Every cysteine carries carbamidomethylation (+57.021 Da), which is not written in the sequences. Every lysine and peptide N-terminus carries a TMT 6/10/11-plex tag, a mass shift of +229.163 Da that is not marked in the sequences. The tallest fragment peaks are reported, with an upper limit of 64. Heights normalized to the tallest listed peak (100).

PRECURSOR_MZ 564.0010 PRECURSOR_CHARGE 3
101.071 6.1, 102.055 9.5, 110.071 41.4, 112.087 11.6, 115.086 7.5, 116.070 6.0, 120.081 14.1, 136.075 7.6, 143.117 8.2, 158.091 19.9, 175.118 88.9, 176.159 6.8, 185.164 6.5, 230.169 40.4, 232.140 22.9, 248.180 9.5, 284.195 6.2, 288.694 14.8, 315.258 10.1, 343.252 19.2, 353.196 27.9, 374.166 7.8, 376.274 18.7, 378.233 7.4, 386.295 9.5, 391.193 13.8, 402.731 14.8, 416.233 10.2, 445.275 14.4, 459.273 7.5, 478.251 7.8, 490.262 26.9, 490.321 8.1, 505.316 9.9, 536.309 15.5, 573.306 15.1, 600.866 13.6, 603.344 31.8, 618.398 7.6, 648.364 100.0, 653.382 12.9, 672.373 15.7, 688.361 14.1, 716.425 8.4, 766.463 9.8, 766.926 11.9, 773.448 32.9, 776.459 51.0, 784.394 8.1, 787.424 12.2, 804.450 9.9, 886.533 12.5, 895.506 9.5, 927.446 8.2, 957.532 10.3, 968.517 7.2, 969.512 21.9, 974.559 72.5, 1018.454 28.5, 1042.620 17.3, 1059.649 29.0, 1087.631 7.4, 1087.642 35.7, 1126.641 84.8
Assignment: RFDGVLGIIVTDR
Reliability: high
Mods: only the fixed ones; Formula: C73[13C]4H129N20[15N]O21; Calculated monoisotopic mass: 1688.9776 Da; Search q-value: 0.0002; Protein: Late endosomal/lysosomal adaptor and MAPK and MTOR activator 3 (NEMVEDRAFT_v1g239924, A7RQ93); Residues: 15-27; Species: Nematostella vectensis; Neutral mass: 1688.981 Da
Matched peaks: 648.36 is b3; 175.12 is y1; 974.56 is b7; 776.46 is a5; 230.17 is cleaved tag; 1087.64 is b8; 773.45 is y7; 603.34 is y5; 1059.65 is a8; 353.20 is b4++; 490.26 is y4; 158.09 is y1-NH3; 1042.62 is y10; 402.73 is b5++; 120.08 is imm(F); 688.36 is b4-NH3; 391.19 is y3; 600.87 is b9++; 886.53 is y8; 787.42 is b5-NH3; 112.09 is imm(R-NH3); 957.53 is b7-NH3; 804.45 is b5; 716.43 is y6; 374.17 is y3-NH3; 459.27 is b6++; 284.20 is int LGI

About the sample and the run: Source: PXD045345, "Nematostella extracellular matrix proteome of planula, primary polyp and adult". The sample comes from Nematostella vectensis. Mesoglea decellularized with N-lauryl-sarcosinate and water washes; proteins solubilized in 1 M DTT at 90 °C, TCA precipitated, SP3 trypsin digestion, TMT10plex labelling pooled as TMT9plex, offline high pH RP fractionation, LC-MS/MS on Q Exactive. Proteolysis: trypsin. Note that the instrument was Q Exactive.